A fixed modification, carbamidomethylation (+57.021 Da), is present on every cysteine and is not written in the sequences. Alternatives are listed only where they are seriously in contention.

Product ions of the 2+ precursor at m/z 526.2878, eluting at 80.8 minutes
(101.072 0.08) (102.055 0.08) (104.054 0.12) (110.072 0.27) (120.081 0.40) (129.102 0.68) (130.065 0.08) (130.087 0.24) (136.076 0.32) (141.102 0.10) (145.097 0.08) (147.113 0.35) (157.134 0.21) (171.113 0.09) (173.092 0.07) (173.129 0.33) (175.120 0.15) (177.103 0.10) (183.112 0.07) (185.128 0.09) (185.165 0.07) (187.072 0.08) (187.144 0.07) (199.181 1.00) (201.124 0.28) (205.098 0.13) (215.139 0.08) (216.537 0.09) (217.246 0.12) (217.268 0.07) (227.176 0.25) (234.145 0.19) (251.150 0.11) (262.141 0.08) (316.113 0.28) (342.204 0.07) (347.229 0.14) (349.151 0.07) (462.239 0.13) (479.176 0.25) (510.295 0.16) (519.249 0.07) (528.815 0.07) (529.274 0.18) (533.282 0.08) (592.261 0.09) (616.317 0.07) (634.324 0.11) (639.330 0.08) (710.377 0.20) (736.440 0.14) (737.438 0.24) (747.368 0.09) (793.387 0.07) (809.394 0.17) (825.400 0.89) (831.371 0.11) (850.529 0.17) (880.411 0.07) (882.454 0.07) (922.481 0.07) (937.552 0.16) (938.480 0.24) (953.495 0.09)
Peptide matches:
1) LLN(+0.98)AEYISK: firm, 99%
Molecular formula: C48H78N10O16; Matched intensity: 48%; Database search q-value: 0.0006; Source protein: Actin-binding LIM protein 2 (ABLIM2, Q6H8Q1); Position in protein: 186-194; Protein's organism: Homo sapiens; Residues whose order the peaks leave open: none
Explained peaks: immonium E 102.055 | y1-H2O 129.102 | y1-NH3 130.087 | immonium Y 136.076 | y1 147.113 | a2 199.181 | b2 227.176 | y2 234.145 | internal-N(+0.98)AE 316.113 | b3 342.204 | y3 347.229 | internal-N(+0.98)AEY 479.176 | y4 510.295 | y5 639.330 | y6 710.377 | y7 825.400 | y8 938.480

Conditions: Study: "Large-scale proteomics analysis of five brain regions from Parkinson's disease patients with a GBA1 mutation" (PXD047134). The sample was sourced from Homo sapiens. Sample conditions: material: brain tissue; clinical group: idiopathic Parkinson's disease. Protease for the digest: trypsin. The spectra come from Q Exactive HF, and fragmentation was by HCD.